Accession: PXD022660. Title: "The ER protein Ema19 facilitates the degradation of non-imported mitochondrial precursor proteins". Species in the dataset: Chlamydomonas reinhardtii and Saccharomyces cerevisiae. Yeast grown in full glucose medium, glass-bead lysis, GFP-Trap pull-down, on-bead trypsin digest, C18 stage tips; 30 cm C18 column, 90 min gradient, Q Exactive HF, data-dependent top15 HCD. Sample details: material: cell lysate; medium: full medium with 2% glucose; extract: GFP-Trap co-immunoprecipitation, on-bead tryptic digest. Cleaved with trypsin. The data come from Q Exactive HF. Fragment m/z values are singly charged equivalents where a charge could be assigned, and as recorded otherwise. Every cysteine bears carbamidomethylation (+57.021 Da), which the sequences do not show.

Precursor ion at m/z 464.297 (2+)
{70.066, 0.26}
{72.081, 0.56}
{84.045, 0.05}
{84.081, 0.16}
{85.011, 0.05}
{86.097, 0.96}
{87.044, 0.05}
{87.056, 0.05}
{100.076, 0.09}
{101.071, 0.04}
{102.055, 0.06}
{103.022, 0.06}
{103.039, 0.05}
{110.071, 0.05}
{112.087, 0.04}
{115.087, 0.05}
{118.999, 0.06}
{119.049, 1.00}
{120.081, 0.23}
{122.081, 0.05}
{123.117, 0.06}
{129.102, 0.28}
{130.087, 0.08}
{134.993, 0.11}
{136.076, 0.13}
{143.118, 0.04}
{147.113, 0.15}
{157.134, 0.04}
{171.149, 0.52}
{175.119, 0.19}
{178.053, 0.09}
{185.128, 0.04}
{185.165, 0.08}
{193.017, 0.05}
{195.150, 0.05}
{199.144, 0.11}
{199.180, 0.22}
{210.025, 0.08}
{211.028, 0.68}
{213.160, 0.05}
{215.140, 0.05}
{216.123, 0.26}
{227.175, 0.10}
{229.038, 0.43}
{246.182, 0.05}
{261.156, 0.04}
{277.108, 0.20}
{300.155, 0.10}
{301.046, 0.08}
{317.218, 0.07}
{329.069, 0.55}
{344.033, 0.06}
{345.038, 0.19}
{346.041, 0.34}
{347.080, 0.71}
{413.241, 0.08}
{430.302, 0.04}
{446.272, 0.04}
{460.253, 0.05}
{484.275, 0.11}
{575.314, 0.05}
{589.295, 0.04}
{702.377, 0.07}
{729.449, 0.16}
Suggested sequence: VVDALLAVK (moderate, 75%)
Neutral mass: 926.579 Da
Assigned peaks:
{70.066, 0.26} "?"
{72.081, 0.56} "imm. V"
{84.045, 0.05} "?"
{84.081, 0.16} "imm. K-NH3"
{85.011, 0.05} "?"
{86.097, 0.96} "imm. L/I"
{87.044, 0.05} "?"
{87.056, 0.05} "?"
{100.076, 0.09} "?"
{101.071, 0.04} "?"
{102.055, 0.06} "?"
{103.022, 0.06} "?"
{103.039, 0.05} "?"
{110.071, 0.05} "?"
{112.087, 0.04} "?"
{115.087, 0.05} "?"
{118.999, 0.06} "?"
{119.049, 1.00} "?"
{120.081, 0.23} "?"
{122.081, 0.05} "?"
{123.117, 0.06} "?"
{129.102, 0.28} "y1-H2O"
{130.087, 0.08} "y1-NH3"
{134.993, 0.11} "?"
{136.076, 0.13} "?"
{143.118, 0.04} "?"
{147.113, 0.15} "y1"
{157.134, 0.04} "?"
{171.149, 0.52} "a2"
{175.119, 0.19} "?"
{178.053, 0.09} "?"
{185.128, 0.04} "?"
{185.165, 0.08} "?"
{193.017, 0.05} "?"
{195.150, 0.05} "?"
{199.144, 0.11} "b2"
{199.180, 0.22} "?"
{210.025, 0.08} "?"
{211.028, 0.68} "?"
{213.160, 0.05} "?"
{215.140, 0.05} "?"
{216.123, 0.26} "?"
{227.175, 0.10} "?"
{229.038, 0.43} "?"
{246.182, 0.05} "y2"
{261.156, 0.04} "?"
{277.108, 0.20} "?"
{300.155, 0.10} "int. DAL"
{301.046, 0.08} "?"
{317.218, 0.07} "y3"
{329.069, 0.55} "?"
{344.033, 0.06} "?"
{345.038, 0.19} "?"
{346.041, 0.34} "?"
{347.080, 0.71} "?"
{413.241, 0.08} "int. DALL"
{430.302, 0.04} "y4"
{446.272, 0.04} "?"
{460.253, 0.05} "?"
{484.275, 0.11} "?"
{575.314, 0.05} "?"
{589.295, 0.04} "?"
{702.377, 0.07} "?"
{729.449, 0.16} "y7"